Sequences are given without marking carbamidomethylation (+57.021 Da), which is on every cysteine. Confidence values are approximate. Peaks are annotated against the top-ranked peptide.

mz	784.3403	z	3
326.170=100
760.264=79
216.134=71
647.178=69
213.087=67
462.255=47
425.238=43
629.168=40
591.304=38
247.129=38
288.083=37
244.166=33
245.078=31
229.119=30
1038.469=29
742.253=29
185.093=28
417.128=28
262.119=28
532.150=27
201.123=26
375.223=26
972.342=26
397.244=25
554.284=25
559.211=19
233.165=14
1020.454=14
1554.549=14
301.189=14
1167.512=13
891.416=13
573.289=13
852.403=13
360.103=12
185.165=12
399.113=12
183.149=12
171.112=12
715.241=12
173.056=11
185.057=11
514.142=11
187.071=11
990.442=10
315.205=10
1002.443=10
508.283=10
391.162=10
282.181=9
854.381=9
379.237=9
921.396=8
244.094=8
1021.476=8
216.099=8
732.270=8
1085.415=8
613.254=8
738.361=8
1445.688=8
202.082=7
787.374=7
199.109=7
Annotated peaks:
173.06 b2
185.09 PD-28 internal
187.07 EG internal
213.09 PD internal
216.10 EN-28 internal
216.13 SK internal
229.12 y2-18
244.09 EN internal
245.08 DE internal
247.13 y2
262.12 NF internal
288.08 b3
315.21 SKV internal
326.17 DIP internal
360.10 DED internal
375.22 y3
391.16 ENF internal
399.11 b4-18
417.13 b4
425.24 PDLV internal
462.26 y4
514.14 b5-18
532.15 b5
554.28 PDLVE internal
573.29 y5-18
591.30 y5
629.17 b6-18
647.18 b6
732.27 a7
738.36 y6
742.25 b7-18
760.26 b7
787.37 y14-18^2
852.40 y7
972.34 b9
1020.45 y9-18
1038.47 y9
1085.42 b10
1167.51 y10
Candidates:
1. DGDEDDIPDLVEGENFESKVE, 99%
Modifications: none
Calculated monoisotopic mass: 2349.9972 Da
Share of listed intensity explained: 78%
Bonds covered: 16 of 20
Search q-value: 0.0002
Observed mass: 2349.999 Da
Order taken from the database: D1-G2, P8-D9, G13-E14, V20-E21

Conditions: The sample was prepared from Verticillium dahliae JR2. The sample: strain: JR2; material: mycelium; medium: potato dextrose medium; time: 5 days growth; extract: GFP-Trap pull-down eluate. The enzyme used for digestion was trypsin. The spectra were recorded on Q Exactive HF. The peak lists were processed by MaxQuant, which moves fragments of known charge to their 1+ m/z.